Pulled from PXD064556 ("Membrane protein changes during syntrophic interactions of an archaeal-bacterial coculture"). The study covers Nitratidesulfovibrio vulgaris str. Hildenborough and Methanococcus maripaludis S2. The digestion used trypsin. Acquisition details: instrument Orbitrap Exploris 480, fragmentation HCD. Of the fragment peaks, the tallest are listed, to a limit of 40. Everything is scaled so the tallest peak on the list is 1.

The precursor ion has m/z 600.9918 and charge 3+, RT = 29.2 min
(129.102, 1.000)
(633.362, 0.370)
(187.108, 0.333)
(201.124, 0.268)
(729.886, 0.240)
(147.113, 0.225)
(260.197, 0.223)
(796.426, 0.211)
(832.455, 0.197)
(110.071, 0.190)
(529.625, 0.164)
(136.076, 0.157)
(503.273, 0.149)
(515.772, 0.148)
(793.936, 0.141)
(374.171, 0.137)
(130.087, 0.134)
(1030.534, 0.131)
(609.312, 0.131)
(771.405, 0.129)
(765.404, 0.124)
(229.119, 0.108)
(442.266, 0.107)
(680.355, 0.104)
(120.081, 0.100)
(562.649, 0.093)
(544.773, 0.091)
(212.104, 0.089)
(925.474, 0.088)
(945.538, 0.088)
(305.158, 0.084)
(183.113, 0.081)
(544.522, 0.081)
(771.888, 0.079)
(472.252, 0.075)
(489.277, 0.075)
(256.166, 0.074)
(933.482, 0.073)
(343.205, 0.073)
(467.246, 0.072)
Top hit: DVKVEISPHYPFEIK
Assignment confidence: 99%
Modifications: none
Chemical formula: C85H129N19O24
Calculated monoisotopic mass: 1799.9458 Da
Mass error: +4.3 ppm
Bond coverage: 10 of 14
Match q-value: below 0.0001
From protein: Uncharacterized protein (MMP0636, Q6LZJ1)
Location: 68-82
Organism: Methanococcus maripaludis
Residues whose order the peaks leave open: E5-S7, P11-E13
Peak assignments: imm H (110.071); imm F (120.081); y1-H2O (129.102); y1-NH3 (130.087); imm Y (136.076); y1 (147.113); int(IS-H2O) (183.113); a2 (187.108); int(IS) (201.124); int(VE) (229.119); y2 (260.197); int(PFE) (374.171); b4 (442.266); y7^2 (467.246); b9^2 (503.273); y8^2 (515.772); y13^3 (529.625); y14^3 (562.649); y5 (633.362); y11^2 (680.355); y12^2 (729.886); y13^2 (793.936); y6 (796.426); y7 (933.482); y8 (1030.534)